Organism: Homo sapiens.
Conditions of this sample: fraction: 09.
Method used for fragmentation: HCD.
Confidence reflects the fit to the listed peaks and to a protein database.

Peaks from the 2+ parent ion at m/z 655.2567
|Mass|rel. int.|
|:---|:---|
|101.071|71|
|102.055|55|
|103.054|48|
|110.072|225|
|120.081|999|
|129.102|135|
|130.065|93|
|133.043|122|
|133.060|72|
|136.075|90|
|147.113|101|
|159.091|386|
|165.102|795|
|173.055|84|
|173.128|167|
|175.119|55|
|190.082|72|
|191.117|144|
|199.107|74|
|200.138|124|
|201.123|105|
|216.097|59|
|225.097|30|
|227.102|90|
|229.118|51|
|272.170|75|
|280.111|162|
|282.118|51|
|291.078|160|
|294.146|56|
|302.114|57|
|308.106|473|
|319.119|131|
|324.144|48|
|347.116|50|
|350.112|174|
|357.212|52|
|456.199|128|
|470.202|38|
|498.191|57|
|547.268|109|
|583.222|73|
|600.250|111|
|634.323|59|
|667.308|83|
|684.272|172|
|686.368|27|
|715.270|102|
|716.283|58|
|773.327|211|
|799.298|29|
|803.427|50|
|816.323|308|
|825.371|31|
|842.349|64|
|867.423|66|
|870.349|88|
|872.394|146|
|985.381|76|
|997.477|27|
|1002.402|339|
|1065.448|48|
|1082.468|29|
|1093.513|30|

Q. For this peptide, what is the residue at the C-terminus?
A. Asparagine, i.e. N.

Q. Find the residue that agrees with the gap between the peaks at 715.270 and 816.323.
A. Subtraction gives 101.053, which matches the residue mass of threonine (T) (101.048).

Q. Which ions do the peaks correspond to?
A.
* 110.07 = immonium H
* 120.08 = immonium F
* 133.04 = immonium C(cam)
* 133.06 = y1
* 159.09 = immonium W
* 173.06 = internal DG
* 225.10 = internal SH
* 280.11 = a2
* 282.12 = internal GSH
* 302.11 = y2-NH3
* 308.11 = b2
* 319.12 = internal C[+57.0215]W-CO
* 324.14 = internal HW
* 347.12 = internal C[+57.0215]W
* 456.20 = y3
* 583.22 = y5-NH3
* 600.25 = y5
* 715.27 = y6
* 799.30 = y7-NH3
* 816.32 = y7
* 985.38 = y8-NH3
* 1002.40 = y8

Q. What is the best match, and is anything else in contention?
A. FC[+57.0215]WTDGSHWN
Posterior probability: 0.99

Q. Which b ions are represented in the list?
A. b2.

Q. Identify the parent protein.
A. Proteoglycan 3 (PRG3, Q9Y2Y8), residues 175 to 184.

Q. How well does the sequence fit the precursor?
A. Theoretical m/z 655.2564; mass error +0.5 ppm.

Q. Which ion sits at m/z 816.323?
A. It is y7 at m/z 816.323: the last 7 residues (TDGSHWN), charge 1+.